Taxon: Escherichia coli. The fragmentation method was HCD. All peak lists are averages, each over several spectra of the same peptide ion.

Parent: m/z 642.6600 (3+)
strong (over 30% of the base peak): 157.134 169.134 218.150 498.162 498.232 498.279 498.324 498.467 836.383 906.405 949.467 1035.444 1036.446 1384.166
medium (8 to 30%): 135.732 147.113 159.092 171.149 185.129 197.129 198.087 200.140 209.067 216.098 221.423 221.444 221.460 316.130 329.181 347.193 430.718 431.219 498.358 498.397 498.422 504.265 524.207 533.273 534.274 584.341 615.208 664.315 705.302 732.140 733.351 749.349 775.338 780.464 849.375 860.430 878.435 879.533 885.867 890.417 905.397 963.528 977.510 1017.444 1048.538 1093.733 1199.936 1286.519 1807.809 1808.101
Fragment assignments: {"y7+": 836.383, "y8+": 949.467, "y1+": 147.113, "y6+": 749.349, "y9+": 1048.538, "b9+": 977.510, "b8-H3PO4+": 780.464, "b6-H3PO4+": 584.341, "b6-H2O+": 664.315, "b8-H2O+": 860.430, "b9-H3PO4+": 879.533, "b8-H2O++": 430.718, "b8+": 878.435, "y4+": 504.265, "b2+": 200.140}
Match: AKSTLT[Phospho]PVVISNMDEIK 50%; or AKS[Phospho]TLTPVVISNMDEIK 25%; or AKST[Phospho]LTPVVISNMDEIK 25%
The fragments leave the site open.